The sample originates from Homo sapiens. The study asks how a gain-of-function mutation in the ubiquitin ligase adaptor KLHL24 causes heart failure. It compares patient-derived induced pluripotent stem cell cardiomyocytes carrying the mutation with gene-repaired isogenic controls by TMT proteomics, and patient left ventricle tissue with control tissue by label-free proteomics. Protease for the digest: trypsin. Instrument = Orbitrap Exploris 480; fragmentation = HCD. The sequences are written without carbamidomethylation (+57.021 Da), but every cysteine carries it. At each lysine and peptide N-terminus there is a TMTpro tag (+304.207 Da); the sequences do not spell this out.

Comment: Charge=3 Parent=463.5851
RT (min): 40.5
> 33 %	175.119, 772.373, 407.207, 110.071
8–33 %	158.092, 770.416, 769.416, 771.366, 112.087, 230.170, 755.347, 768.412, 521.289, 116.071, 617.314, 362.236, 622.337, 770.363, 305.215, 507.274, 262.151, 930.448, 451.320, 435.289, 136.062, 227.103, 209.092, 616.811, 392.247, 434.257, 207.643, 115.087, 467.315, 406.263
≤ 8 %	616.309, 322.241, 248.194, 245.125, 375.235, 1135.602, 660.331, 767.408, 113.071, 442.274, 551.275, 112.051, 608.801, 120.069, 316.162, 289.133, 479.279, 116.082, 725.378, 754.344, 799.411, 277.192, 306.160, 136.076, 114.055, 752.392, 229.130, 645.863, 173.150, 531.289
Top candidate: HMREENLR
Confidence: confident
Runners-up: nothing close
Modifications: only the fixed ones
Elemental formula: C51[13C]7H98N18[15N]2O17S
Precursor error: +1.4 ppm
Organism: Homo sapiens
Order not fixed by the main ion series: M2-R3, E5-N6
Interpreted peaks: 175.119 [y(1)]; 531.289 [y(4)]; 660.331 [y(5)]; 442.274 [b(1)]; 551.275 [b(6)^2]; 158.092 [y(1)-NH3]; 799.411 [y(6)-NH3]; 930.448 [y(7)-NH3]; 110.071 [Imm-H]; 112.087 [Imm-R-NH3]; 305.215 [tag ion]